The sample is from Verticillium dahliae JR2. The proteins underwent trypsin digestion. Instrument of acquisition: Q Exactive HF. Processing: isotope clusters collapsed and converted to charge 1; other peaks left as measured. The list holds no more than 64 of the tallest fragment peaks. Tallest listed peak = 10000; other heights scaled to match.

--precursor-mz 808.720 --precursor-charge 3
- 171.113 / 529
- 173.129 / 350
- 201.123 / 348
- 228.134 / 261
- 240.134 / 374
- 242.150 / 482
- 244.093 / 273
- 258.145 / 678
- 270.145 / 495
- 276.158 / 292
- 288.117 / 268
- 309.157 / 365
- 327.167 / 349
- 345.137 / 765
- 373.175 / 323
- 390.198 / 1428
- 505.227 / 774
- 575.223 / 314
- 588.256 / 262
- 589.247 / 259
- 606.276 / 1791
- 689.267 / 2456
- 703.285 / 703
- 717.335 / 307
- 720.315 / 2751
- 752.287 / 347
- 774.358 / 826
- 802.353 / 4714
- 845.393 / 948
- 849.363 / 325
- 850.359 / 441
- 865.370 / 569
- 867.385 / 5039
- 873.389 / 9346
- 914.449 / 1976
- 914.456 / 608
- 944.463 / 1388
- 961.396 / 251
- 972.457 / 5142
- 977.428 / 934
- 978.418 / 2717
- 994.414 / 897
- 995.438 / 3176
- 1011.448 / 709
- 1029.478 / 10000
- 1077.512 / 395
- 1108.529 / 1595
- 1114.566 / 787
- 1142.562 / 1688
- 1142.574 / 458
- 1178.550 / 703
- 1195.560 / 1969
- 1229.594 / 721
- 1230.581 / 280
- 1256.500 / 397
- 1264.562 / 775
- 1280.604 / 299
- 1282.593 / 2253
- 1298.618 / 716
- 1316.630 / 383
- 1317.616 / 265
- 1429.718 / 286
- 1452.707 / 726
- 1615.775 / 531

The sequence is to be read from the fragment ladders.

The precursor sits at m/z 808.720 with charge 3+, so the neutral mass is 2423.138 Da.

Starting from water plus a proton (19.018), the y series reads from the C-terminus:
y2 276.158: +257.140 = possibly E + K, or R + T
y3 390.198: +114.040 = N
y4 505.227: +115.029 = D
y5 606.276: +101.049 = T
y6 720.315: +114.039 = N
y7 867.385: +147.070 = F
y8 995.438: +128.053 = Q
y9 1108.529: +113.091 = L/I
y10 1195.560: +87.031 = S
y11 1282.593: +87.033 = S
y13 1452.707: +170.114 = possibly A + V, or G + L/I
Taking the last y ion from MH+ leaves 971.44 = residues not identified by this step

b ladder (N-terminus first), start = proton (1.007):
b? 575.223: +574.216 = residues not identified by this step
b? 689.267: +114.044 = N
b? 802.353: +113.086 = L/I
b? 873.389: +71.036 = A
b? 972.457: +99.068 = V
b? 1029.478: +57.021 = G
b? 1142.562: +113.084 = L/I
b? 1229.594: +87.032 = S
b? 1316.630: +87.036 = S
b? 1429.718: +113.088 = L/I

These singly charged ions give only part of the sequence: (574.216 Da)NLAVGLSSLQFNTDN(257.140 Da). Each L may be isoleucine.

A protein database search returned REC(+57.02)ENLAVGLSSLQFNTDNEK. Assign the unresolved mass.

574.216: REC(+57.02)E, 574.217 by calculation
257.140: EK, 257.138 by calculation
Its calculated mass is 2423.139 Da, and the precursor gives 2423.138.

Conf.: 0.99
Marked peaks: [(1029.478, "b9"), (873.389, "b7"), (972.457, "b8"), (867.385, "y7"), (802.353, "b6"), (995.438, "y8"), (720.315, "y6"), (978.418, "y8-NH3"), (689.267, "b5"), (1282.593, "y11"), (1195.560, "y10"), (606.276, "y5"), (1142.562, "b10"), (1108.529, "y9"), (390.198, "y3"), (944.463, "a8"), (845.393, "a7"), (977.428, "y8-H2O"), (774.358, "a6"), (1114.566, "a10"), (505.227, "y4"), (345.137, "b5(2+)"), (1452.707, "y13"), (1229.594, "b11"), (1298.618, "b12-H2O"), (703.285, "y6-NH3"), (258.145, "y2-H2O"), (171.113, "internal AV"), (242.150, "internal LQ"), (850.359, "y7-NH3"), (1316.630, "b12"), (173.129, "internal LS-CO"), (201.123, "internal LS"), (373.175, "y3-NH3"), (575.223, "b4"), (276.158, "y2"), (1429.718, "b13"), (244.093, "internal EN"), (288.117, "b4(2+)"), (228.134, "internal NL"), (589.247, "y5-NH3")]